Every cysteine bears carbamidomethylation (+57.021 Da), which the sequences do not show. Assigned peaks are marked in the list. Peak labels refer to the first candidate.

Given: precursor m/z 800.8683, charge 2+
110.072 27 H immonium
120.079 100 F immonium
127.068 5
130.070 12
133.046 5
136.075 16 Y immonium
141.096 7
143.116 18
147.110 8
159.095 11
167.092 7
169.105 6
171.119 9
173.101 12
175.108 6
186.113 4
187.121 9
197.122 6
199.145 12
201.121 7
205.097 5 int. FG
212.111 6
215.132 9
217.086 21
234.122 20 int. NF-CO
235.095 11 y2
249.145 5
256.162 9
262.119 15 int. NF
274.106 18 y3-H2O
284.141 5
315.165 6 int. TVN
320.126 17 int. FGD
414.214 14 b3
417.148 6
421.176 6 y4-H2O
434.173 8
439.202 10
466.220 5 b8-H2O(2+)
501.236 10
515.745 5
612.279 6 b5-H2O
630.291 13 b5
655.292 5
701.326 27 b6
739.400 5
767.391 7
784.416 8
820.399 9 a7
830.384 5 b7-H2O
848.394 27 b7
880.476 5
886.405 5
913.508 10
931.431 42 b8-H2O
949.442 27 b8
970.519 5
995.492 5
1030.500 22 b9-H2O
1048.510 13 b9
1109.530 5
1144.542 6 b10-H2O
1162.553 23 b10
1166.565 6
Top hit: LYHSEAFTVNFGDT
P(correct): 99%
Mods: none
Chemical formula: C73H101N17O24
Precursor error: +0.9 ppm
Backbone bonds with an ion: 8 of 13
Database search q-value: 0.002
Protein match: Alpha-1-antitrypsin (SERPINA1, P01009)
Neutral mass: 1599.722 Da

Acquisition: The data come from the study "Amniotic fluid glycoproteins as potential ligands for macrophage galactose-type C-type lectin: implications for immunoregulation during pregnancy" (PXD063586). Taxon: Homo sapiens. Digestion was done with trypsin. The peptides were measured on Orbitrap Exploris 480.